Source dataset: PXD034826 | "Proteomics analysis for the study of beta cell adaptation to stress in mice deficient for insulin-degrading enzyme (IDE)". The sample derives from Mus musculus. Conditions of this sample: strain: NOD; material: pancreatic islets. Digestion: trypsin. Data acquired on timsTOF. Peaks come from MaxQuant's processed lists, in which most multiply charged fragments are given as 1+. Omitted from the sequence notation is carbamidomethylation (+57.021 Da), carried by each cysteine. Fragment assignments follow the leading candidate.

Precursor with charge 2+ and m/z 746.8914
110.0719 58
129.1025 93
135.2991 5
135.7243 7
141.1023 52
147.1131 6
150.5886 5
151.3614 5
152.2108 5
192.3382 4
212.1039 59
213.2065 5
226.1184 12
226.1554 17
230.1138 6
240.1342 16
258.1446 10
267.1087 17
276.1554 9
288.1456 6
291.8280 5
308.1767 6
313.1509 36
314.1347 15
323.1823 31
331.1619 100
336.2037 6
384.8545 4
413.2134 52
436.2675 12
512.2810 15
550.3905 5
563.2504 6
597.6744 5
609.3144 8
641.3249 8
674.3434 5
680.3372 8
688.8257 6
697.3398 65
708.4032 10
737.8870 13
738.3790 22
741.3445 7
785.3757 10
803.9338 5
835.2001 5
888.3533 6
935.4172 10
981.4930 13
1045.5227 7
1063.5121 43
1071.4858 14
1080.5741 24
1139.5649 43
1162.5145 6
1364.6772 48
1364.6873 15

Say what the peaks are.
y1 +K 147.1131, y2 +E 276.1554, y3 +H 413.2134, y4 +V 512.2810, y6 +PV 708.4032, y10 1139.5649, y12 +PQ 1364.6772, b2 +KP 226.1554, b7 785.3757, b9 +PV 981.4930, b10 +V 1080.5741, b11^2+ +H 609.3144, y1-18 129.1025, y2-18 258.1446, b3-18 336.2037, precursor-18^2+ 737.8870, precursor-17^2+ 738.3790, internal-PQS 313.1509, Imm-H 110.0719

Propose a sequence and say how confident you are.
KPQSSEQPVVHEK - 99%

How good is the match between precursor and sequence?
A theoretical m/z of 746.8914 puts the error at +0.1 ppm.

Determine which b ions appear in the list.
b2, b7, b9, b10 and b11.